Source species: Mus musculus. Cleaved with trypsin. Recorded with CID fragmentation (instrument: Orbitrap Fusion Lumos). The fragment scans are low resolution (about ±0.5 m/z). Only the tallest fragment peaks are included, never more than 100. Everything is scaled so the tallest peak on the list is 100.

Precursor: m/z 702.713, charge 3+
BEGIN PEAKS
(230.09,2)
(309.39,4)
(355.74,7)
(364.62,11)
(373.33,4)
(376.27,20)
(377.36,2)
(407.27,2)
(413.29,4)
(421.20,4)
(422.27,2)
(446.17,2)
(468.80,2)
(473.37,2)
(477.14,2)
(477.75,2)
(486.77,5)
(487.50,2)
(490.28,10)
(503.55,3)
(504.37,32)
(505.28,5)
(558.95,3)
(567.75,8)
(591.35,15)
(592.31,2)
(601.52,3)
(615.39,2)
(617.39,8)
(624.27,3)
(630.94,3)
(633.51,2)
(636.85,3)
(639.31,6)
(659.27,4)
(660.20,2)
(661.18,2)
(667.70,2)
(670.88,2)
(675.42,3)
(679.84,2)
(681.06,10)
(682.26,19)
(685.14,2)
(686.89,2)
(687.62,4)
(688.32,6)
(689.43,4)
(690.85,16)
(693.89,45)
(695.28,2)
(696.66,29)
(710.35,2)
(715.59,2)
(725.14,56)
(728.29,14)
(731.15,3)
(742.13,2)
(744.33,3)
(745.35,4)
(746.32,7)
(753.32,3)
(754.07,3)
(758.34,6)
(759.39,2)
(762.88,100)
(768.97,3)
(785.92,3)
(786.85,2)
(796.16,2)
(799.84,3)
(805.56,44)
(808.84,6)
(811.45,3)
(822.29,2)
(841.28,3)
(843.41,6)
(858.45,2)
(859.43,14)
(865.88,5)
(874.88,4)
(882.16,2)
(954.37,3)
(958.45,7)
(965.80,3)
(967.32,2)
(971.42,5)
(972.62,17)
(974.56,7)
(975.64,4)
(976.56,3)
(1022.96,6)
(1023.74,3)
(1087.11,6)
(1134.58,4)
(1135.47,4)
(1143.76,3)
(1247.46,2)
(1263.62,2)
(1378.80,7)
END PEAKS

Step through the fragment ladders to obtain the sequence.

Precursor m/z 702.713, charge 3+, neutral mass 2105.117 Da.

The y series goes from the C-terminus, and its starting value is water plus a proton (19.018):
y1 376.27: +357.25 = K(+229.16)
y2 490.28: +114.01 = N
y3 591.35: +101.07 = T
y4 728.29: +136.94 = H
y5 843.41: +115.12 = D
y6 971.42: +128.01 = Q
y7 1134.58: +163.16 = Y
What is left from the last y ion to MH+: 971.54 = a stretch of undetermined residues

b series, read from the N-terminus, beginning at a proton (1.007):
b2 446.17: +445.16 = a gap (could be D + T, or E + S, after taking off the terminal +229.16, in either order)
b4 659.27: +213.10 = a gap (could be G + R, or N + V, in either order)
b5 746.32: +87.05 = S
b6 859.43: +113.11 = L/I
b7 972.62: +113.19 = L/I
b9 1263.62: +291.00 = a gap (could be C(+57.02) + M, or Q + Y, in either order)
b10 1378.80: +115.18 = D

Result: (445.16 Da)(213.10 Da)SLLYQDHTNK(tmt), incomplete where a mass is shown. L is written for L/I.

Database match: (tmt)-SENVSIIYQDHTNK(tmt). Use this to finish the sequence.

445.16 Da is (tmt)-SE, whose residues add up to 445.238.
213.10 Da is NV, whose residues add up to 213.111.
Total: 2105.116 Da calculated, 2105.117 Da from the precursor.

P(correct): 99%
Peaks accounted for: 696.66 parent-H2O+++; 376.27 y1; 972.62 b7; 591.35 y3; 728.29 y4; 859.43 b6; 364.62 y4++ or b5-H2O++; 490.28 y2; 681.06 y9++ or b10-H2O++; 567.75 y7++; 746.32 b5; 1378.80 b10; 843.41 y5; 808.84 b12++; 758.34 b11++; 865.88 b13++; 971.42 y6; 1134.58 y7; 659.27 b4; 624.27 y8++; 446.17 b2; 1263.62 b9; 660.20 b4 M+1; 377.36 y1 M+1; 592.31 y3 M+1